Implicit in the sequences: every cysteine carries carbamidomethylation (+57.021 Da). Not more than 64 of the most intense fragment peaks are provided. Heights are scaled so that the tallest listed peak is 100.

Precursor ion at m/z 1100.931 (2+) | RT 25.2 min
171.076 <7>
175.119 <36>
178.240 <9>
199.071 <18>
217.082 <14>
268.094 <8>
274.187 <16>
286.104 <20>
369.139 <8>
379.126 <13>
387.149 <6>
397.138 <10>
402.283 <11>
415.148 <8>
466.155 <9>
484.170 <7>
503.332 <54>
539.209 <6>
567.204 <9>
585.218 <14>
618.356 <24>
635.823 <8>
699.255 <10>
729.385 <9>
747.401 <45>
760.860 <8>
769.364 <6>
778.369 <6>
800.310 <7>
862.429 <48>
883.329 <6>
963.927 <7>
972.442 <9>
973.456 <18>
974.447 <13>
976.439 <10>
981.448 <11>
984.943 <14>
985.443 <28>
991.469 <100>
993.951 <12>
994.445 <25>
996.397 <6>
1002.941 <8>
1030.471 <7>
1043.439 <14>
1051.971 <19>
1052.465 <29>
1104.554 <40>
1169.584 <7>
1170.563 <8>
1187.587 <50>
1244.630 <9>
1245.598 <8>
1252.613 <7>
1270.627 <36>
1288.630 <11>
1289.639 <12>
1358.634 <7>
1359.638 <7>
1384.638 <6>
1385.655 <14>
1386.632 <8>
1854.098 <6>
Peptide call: ESSES[Phospho]TNTT[Phospho]IEDEDTKVR
Conf.: 35%
Competing matches: ESS[Phospho]ESTNTT[Phospho]IEDEDTKVR (30%); ESSEST[Phospho]NTT[Phospho]IEDEDTKVR (20%); something else (15%)
Localization is not certain.
Precursor neutral mass: 2199.847 Da
What each peak is under the best match:
- y1, 175.119
- b2-H2O, 199.071
- b2, 217.082
- y2, 274.187
- b3-H2O, 286.104
- y3, 402.283
- b4-H2O, 415.148
- y4, 503.332
- y5, 618.356
- y6-H2O, 729.385
- y6, 747.401
- y7, 862.429
- y8-H2O, 973.456
- y8-NH3, 974.447
- y8, 991.469
- y9, 1104.554
- y10-H3PO4, 1187.587
- y11-H3PO4, 1288.630
- y11-H3PO4 M+1, 1289.639
- y11, 1386.632

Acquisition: Sample organism: Mus musculus. Conditions of this sample: strain: C57; material: sensorimotor cortex homogenate; treatment: monomeric alpha-synuclein (control); time: 3 months post-injection; extract: phosphopeptide enrichment (PolyMAC). Digestion enzyme: trypsin. The spectra come from Orbitrap Fusion Lumos, and fragmentation was by HCD.